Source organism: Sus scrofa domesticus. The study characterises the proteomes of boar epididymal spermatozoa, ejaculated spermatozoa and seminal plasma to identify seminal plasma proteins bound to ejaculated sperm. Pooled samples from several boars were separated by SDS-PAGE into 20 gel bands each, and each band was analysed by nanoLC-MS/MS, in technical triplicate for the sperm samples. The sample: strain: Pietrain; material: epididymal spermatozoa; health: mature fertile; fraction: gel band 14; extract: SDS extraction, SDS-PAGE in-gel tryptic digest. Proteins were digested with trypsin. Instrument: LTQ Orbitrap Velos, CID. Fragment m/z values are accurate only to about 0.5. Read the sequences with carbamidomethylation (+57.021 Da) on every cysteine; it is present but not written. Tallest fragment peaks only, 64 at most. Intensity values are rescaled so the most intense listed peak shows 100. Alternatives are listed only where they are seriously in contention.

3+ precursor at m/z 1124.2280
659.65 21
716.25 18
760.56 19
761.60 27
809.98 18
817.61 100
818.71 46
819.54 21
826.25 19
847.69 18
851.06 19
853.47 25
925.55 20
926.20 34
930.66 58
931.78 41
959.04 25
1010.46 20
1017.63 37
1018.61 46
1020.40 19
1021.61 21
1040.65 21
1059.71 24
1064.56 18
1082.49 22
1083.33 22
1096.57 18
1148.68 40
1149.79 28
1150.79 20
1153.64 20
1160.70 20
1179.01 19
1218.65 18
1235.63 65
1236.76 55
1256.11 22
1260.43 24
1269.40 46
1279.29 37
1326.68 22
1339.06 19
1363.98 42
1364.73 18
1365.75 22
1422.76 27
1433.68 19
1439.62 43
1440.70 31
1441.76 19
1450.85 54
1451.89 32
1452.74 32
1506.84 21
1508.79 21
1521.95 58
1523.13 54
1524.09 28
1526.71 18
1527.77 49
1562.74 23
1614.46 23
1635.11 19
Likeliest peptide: [Gln->pyro-Glu]-QQCDNSHKTPFISPLLASQSMSIGTQIGTLK
Posterior probability: 0.99
Mods: cyclisation to pyroglutamate on the N-terminus | Monoisotopic mass: 3369.6697 Da | Error: -2.2 ppm | Cleavages seen: 17 of 30 | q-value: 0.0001 | Neutral mass: 3369.662 Da
Peak annotations:
760.56	y7
817.61	y8 +G
930.66	y9 +I
1017.63	y10 +S
1148.68	y11 +M
1235.63	y12 +S
1363.98	y13 +Q
1450.85	y14 +S
1521.95	y15 +A
761.60	y15++
1635.11	y16 +L
1096.57	y21++
716.25	b6
853.47	b7 +H
1082.49	b9 +KT
1326.68	b11 +PF
1439.62	b12 +I
1526.71	b13 +S
925.55	b16++ +PLL
1064.56	b9-H2O
1422.76	b12-NH3
1508.79	b13-H2O
1059.71	b19-H2O++
818.71	y8 isotope
931.78	y9 isotope
1149.79	y11 isotope
1236.76	y12 isotope
1440.70	b12 isotope
1451.89	y14 isotope
1523.13	y15 isotope